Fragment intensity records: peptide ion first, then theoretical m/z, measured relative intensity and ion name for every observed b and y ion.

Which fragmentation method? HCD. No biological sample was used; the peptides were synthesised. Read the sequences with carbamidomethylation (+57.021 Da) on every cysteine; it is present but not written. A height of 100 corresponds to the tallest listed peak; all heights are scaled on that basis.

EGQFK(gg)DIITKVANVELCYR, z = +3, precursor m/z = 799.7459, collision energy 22
175.119 17 y1
315.130 30 b3
338.182 10 y2
462.198 10 b4
498.213 24 y3
611.297 40 y4
626.329 12 y10++
637.841 7 b10++
676.853 22 y11++
704.336 22 b5
722.893 37 b12++
733.395 27 y12++
740.340 100 y5
789.937 15 y13++
819.363 8 b6
829.449 28 b14++
839.408 36 y6
847.451 31 y14++
893.970 12 b15++
932.447 14 b7
953.451 77 y7
968.520 14 y15++
1024.488 58 y8
1042.054 16 y16++
1045.531 15 b8
1123.556 20 y9

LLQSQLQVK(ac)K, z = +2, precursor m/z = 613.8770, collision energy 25
147.113 29 y1
227.175 48 b2
317.218 34 y2
355.234 31 b3
416.287 18 y3
442.266 6 b4
500.793 100 y8++
544.345 27 y4
557.335 24 y9++
570.325 12 b5
657.429 38 y5
683.409 12 b6
785.488 27 y6
872.520 81 y7
910.536 5 b8
1000.579 65 y8
1080.641 12 b9

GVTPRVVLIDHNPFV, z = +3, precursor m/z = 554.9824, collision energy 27
118.086 12 y1
157.097 8 b2
258.145 5 b3
265.155 3 y2
355.221 2 b7++
362.207 4 y3
411.763 1 b8++
594.348 7 b11++
610.367 2 b6
651.370 100 b12++
699.896 26 b13++
703.401 9 y12++
709.436 5 b7
728.336 3 y6
753.925 18 y13++
773.430 21 b14++
822.520 4 b8
841.420 3 y7
935.604 1 b9
954.504 1 y8
1050.631 2 b10

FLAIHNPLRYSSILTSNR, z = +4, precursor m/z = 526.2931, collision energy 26
175.119 2 y1
239.124 8 y4++
261.160 16 b2
289.162 3 y2
295.666 8 y5++
332.197 3 b3
348.695 4 b6++
376.194 22 y3
453.763 6 b8++
467.254 4 b12+++
477.242 76 y4
531.814 2 b9++
553.297 22 y14+++
582.340 2 b5
590.326 31 y5
590.992 7 y15+++
598.823 4 y10++
605.337 3 b16+++
613.346 3 b10++
614.671 100 y16+++
643.351 1 b17+++
652.366 35 y17+++
655.365 3 y11++
656.862 5 b11++
696.383 4 b6
700.378 46 b12++
703.891 24 y12++
756.920 21 b13++
760.913 13 y13++
790.442 2 y7
813.462 5 b14++
829.442 8 y14++
906.520 4 b8
1399.748 2 b12

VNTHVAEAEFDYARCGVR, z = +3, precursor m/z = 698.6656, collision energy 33
175.119 16 y1
214.119 11 b2
315.166 3 b3
331.209 2 y3
359.693 1 y6++
441.224 42 y7++
452.225 16 b4
491.239 5 y4
498.738 2 y8++
551.294 8 b5
572.272 11 y9++
607.278 3 b11++
622.331 3 b6
636.793 3 y10++
672.312 22 y11++
736.833 16 y12++
751.373 2 b7
772.352 100 y13++
821.886 75 y14++
881.441 5 y7
890.415 20 y15++
940.939 10 y16++
951.453 1 b9
997.961 3 y17++
1143.536 1 y9
1213.548 1 b11

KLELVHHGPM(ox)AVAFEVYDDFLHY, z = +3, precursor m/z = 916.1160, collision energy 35
182.081 24 y1
242.186 9 b2
319.140 100 y2
371.229 8 b3
432.224 12 y3
457.764 5 b8++
484.313 4 b4
579.293 10 y4
579.808 23 b10++
615.327 31 b11++
664.861 26 b12++
694.320 11 y5
700.379 30 b13++
720.440 12 b6
773.914 9 b14++
809.346 10 y6
838.435 13 b15++
857.499 11 b7
887.969 9 b16++
914.521 5 b8
972.410 12 y7
1071.478 11 y8
1084.528 7 b19++
1347.589 6 y10
1418.626 9 y11

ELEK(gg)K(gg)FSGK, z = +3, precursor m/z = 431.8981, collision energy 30
147.113 21 y1
204.134 48 y2
219.621 4 y4++
243.134 7 b2
291.166 90 y3
340.690 12 y5++
438.235 100 y4
461.759 18 y6++
526.280 9 y7++
582.822 5 y8++
614.314 8 b4
680.373 20 y5
922.510 2 y6